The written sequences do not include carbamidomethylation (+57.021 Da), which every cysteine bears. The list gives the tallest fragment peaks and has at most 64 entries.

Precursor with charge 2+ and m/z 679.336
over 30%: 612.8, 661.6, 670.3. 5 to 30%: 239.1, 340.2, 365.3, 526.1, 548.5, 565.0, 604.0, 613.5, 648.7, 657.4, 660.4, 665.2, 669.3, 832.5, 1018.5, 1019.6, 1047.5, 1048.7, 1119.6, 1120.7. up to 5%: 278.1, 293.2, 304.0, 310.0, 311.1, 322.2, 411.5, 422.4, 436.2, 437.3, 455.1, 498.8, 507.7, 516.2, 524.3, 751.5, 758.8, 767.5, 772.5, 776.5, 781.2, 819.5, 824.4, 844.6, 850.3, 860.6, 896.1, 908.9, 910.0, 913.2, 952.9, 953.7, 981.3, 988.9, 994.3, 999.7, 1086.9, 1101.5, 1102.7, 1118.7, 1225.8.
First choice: THTGEK[+4.0251]PYECK[+4.0251] (very high, 99%)
Elemental formula: C57H80[2H]8N16O20S
Monoisotopic mass: 1356.6584 Da
Share of listed intensity explained: 33%
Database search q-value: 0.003
Measured neutral mass: 1356.657 Da
Order not shown by the fragments: T1-H2, G4-E5, K6-E9, C10-K11
Labelled peaks: 311.1: y2 +CK[+4.0251], 832.5: y6, 1018.5: y8 +GE, 1119.6: y9 +T, 239.1: b2 +TH, 340.2: b3 +T, 1047.5: b9, 293.2: y2-18, 1101.5: y9-18, 322.2: b3-18, 670.3: precursor-18(2+), 1019.6: y8+i, 1048.7: b9+i, 1120.7: y9+i

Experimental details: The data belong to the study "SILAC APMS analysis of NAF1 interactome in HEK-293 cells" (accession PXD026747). Sample origin: Homo sapiens. Conditions of this sample: strain: Flp-In T-REx 293; material: cells; time: 3 h induction. Enzyme: trypsin. MS used: LTQ Orbitrap Elite. Fragment m/z values are accurate only to about 0.5.